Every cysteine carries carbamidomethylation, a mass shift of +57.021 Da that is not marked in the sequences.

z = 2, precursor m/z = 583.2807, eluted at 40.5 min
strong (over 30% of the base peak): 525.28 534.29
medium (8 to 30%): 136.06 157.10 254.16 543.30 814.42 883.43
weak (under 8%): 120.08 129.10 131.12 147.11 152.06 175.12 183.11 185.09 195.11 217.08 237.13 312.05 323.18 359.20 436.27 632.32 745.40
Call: RPS(ph)LPCISR, firm
Modified residues: phosphorylation on S3; Molecular formula: C45H81N16O16PS; Calculated monoisotopic mass: 1164.5475 Da; Precursor mass error: -0.5 ppm; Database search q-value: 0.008; From protein: cGMP-inhibited 3',5'-cyclic phosphodiesterase 3B (PDE3B, Q13370); Protein positions: 316-324; Organism: Homo sapiens; Measured neutral mass: 1164.547 Da
Peaks accounted for: 175.12 y1; 632.32 y5; 745.40 y6; 254.16 b2; 814.42 y7-H3PO4; 237.13 b2-NH3; 323.18 b3-H3PO4; 436.27 b4-H3PO4; 534.29 parent-H3PO4 2+

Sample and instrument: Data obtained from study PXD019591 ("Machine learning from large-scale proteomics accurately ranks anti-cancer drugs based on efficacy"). The sample is from Homo sapiens. Sample details: material: cancer cell line. The digest was prepared with trypsin. The measurements were made on Q Exactive Plus.